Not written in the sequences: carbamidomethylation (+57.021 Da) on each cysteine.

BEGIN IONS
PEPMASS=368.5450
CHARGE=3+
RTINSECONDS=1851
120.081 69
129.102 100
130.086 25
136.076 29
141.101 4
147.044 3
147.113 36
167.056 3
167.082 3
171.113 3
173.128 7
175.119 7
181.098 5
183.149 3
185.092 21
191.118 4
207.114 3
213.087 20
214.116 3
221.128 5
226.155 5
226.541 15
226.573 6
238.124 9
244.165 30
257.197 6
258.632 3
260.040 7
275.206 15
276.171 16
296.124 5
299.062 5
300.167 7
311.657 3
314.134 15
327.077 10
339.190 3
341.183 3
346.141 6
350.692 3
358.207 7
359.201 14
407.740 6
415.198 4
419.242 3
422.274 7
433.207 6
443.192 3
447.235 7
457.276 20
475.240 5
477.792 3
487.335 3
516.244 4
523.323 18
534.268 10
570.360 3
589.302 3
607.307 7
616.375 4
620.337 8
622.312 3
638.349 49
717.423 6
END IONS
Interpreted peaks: 129.10 [y1-H2O], 120.08 [imm F], 147.11 [y1], 244.17 [y2], 130.09 [y1-NH3], 457.28 [y4], 534.27 [b6], 300.17 [b4], 358.21 [y3], 447.24 [b5], 226.16 [y2-H2O], 419.24 [a5], 341.18 [y3-NH3], 258.63 [b6-H2O(2+)], 570.36 [y5]
Proposed peptide: KGGGFSIVNPK
Probability: 99%
Modifications: none
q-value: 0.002
Protein match: ABC transporter substrate-binding protein (CBS1_04840, A0ABX5QRL8)
Taxon: Fervidobacterium changbaicum
Measured neutral mass: 1102.613 Da

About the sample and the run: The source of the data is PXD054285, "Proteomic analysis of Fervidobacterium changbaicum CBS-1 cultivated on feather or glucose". The biological source of the sample is Fervidobacterium changbaicum. Recorded for this sample: strain: CBS-1; genome: CP026721. Digestion was done with trypsin. The experiment used Orbitrap Exploris 480 as its mass spectrometer.